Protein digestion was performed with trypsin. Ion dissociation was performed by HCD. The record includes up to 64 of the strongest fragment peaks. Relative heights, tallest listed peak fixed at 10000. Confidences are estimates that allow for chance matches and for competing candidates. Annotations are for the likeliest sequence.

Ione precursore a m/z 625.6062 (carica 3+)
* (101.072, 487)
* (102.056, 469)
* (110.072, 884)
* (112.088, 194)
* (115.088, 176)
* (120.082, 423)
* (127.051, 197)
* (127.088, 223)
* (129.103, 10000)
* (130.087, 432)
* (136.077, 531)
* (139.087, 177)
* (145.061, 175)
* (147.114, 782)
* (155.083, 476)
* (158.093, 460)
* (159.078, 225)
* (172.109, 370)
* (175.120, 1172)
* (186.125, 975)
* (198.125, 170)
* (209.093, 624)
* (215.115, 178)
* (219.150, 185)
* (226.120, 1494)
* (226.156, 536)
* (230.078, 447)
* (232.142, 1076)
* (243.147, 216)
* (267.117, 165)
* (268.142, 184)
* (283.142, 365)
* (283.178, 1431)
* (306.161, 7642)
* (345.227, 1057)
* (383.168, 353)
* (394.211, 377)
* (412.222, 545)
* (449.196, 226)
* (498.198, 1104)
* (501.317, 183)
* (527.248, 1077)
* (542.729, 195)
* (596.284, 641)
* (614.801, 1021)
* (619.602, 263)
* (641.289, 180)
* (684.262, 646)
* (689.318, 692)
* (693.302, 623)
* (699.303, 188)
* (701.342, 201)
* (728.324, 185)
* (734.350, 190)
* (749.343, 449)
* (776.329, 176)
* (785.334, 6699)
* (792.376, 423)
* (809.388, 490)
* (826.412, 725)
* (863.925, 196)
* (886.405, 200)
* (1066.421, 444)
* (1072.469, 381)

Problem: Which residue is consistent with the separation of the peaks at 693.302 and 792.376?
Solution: Spacing 99.074 -> valine (V), residue mass 99.068.

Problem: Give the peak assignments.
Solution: y1 175.120 | y2 306.161 | y7 693.302 | y8 792.376 | y12++ 596.284 | y14++ 689.318 | b2 268.142 | b3 383.168 | b4 498.198 | b6 684.262 | b8++ 449.196 | b16++ 785.334 | y1-NH3 158.093 | b10-NH3 1066.421 | b16-H2O++ 776.329 | precursor-H2O+++ 619.602 | internal GS-H2O 127.051 | internal GS 145.061 | internal SA 159.078 | Imm-Q 101.072 | Imm-E 102.056 | Imm-R-NH3 112.088

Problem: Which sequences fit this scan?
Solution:
1. (pyro)-QRDDGEGRGEVGSAGDMR (0.90)

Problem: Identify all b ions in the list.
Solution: b2, b3, b4, b6, b8 and b16.

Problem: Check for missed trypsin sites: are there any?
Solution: 2, namely after R2 and R8.

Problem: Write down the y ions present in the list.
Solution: y1, y2, y7, y8, y12 and y14.